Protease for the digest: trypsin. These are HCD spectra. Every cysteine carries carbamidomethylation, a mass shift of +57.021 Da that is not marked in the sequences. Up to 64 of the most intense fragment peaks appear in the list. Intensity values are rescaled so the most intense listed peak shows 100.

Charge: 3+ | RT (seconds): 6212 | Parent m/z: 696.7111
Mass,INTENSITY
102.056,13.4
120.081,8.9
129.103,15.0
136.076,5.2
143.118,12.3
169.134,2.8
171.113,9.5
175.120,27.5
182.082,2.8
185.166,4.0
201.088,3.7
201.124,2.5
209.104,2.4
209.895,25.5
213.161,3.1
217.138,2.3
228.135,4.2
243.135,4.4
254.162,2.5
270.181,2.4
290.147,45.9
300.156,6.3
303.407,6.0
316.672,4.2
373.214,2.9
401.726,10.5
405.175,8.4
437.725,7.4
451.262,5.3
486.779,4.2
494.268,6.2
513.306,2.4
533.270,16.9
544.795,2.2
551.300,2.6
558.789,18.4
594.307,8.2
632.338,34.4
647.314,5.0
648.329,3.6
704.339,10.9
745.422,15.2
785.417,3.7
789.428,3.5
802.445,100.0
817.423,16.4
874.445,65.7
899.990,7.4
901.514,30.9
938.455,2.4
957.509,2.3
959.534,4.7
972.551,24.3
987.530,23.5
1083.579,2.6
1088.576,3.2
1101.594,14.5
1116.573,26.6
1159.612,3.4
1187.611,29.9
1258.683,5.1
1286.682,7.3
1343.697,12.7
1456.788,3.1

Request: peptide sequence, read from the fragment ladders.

The precursor is at m/z 696.7111, its charge is 3+, and its neutral mass is 2087.111 Da.

The y series is read from the C-terminus and starts from water plus a proton (19.018):
y1 175.120: +156.102 = R
y2 290.147: +115.027 = D
y3 405.175: +115.028 = D
y4 533.270: +128.095 = K
y5 632.338: +99.068 = V
y6 745.422: +113.084 = L/I
y7 802.445: +57.023 = G
y8 901.514: +99.069 = V
y9 972.551: +71.037 = A
y10 1101.594: +129.043 = E
Taking the last y ion from MH+ leaves 986.52 = a gap that this step does not resolve

b series, N-terminal residue first, counted from a proton (1.007):
b2 254.162: +253.155 = maybe P + R; order not shown
b? 647.314: +393.152 = a gap that this step does not resolve
b? 704.339: +57.025 = G
b? 817.423: +113.084 = L/I
b? 874.445: +57.022 = G
b? 987.530: +113.085 = L/I
b? 1116.573: +129.043 = E
b? 1187.611: +71.038 = A
b? 1286.682: +99.071 = V
b? 1343.697: +57.015 = G
b? 1456.788: +113.091 = L/I

The steps fix [gap 253.155][gap 393.152]GLGLEAVGLVKDDR, where a mass stands for residues that they leave open. Mass does not tell L from I, so L stands for either.

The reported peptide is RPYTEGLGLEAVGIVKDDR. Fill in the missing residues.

253.155: RP, 253.154 by calculation
393.152: YTE, 393.154 by calculation
Its calculated mass is 2087.101 Da, and the precursor gives 2087.111.

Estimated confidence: 0.99
Annotated peaks: 175.120 (y1) | 290.147 (y2) | 405.175 (y3) | 533.270 (y4) | 632.338 (y5) | 316.672 (y5++) | 745.422 (y6) | 373.214 (y6++) | 802.445 (y7) | 401.726 (y7++) | 901.514 (y8) | 451.262 (y8++) | 972.551 (y9) | 486.779 (y9++) | 1101.594 (y10) | 551.300 (y10++) | 254.162 (b2) | 647.314 (b5) | 704.339 (b6) | 817.423 (b7) | 874.445 (b8) | 437.725 (b8++) | 987.530 (b9) | 494.268 (b9++) | 1116.573 (b10) | 558.789 (b10++) | 1187.611 (b11) | 594.307 (b11++) | 1286.682 (b12) | 1343.697 (b13) | 1456.788 (b14) | 899.990 (b17++) | 957.509 (b18++) | 785.417 (y7-NH3) | 1083.579 (y10-H2O) | 789.428 (a7) | 959.534 (a9) | 1088.576 (a10) | 1159.612 (a11) | 1258.683 (a12) | 143.118 (int(GL-CO)) | 171.113 (int(GL)) | 185.166 (int(IV-CO)) | 201.088 (int(EA)) | 213.161 (int(IV)) | 228.135 (int(GLG)) | 243.135 (int(LE)) | 270.181 (int(VGI)) | 300.156 (int(EGL)) | 102.056 (imm E) | 136.076 (imm Y)